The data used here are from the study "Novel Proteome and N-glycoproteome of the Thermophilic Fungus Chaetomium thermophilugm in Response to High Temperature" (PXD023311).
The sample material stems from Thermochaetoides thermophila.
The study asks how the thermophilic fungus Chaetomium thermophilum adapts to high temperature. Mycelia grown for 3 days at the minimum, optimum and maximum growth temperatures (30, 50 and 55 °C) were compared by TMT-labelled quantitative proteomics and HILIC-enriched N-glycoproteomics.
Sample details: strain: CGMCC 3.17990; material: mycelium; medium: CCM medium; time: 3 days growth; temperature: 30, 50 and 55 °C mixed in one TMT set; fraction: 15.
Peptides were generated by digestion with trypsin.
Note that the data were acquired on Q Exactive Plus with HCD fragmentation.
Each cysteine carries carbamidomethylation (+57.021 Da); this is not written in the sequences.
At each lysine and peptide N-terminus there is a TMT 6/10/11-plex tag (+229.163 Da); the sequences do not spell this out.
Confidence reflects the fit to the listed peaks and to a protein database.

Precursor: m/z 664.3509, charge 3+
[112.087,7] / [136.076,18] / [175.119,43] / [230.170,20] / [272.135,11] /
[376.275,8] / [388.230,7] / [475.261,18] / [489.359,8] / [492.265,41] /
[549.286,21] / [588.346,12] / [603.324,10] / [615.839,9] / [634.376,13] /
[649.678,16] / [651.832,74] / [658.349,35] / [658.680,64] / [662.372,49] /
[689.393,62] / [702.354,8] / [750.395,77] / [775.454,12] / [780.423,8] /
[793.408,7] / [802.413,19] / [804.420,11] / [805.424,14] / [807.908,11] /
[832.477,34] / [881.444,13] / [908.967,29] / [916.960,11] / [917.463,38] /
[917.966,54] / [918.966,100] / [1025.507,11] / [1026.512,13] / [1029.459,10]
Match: FDGILGLGYDTISVNR and a sodium ion in place of a proton (+21.982 Da), position not fixed by the fragments (prob. 90%)
Organism: Chaetomium thermophilum
Marked peaks:
m/z 175.12: y1
m/z 388.23: y3
m/z 475.26: y4
m/z 588.35: y5
m/z 689.39: y6
m/z 750.40: y14^2+
m/z 807.91: y15^2+
m/z 492.27: b2
m/z 549.29: b3
m/z 662.37: b4
m/z 775.45: b5
m/z 832.48: b6
m/z 272.14: y2-17
m/z 1029.46: y9-17
m/z 634.38: a4
m/z 658.35: parent-18^3+
m/z 658.68: parent-17^3+
m/z 112.09: immonium R-17
m/z 136.08: immonium Y
m/z 230.17: intact tag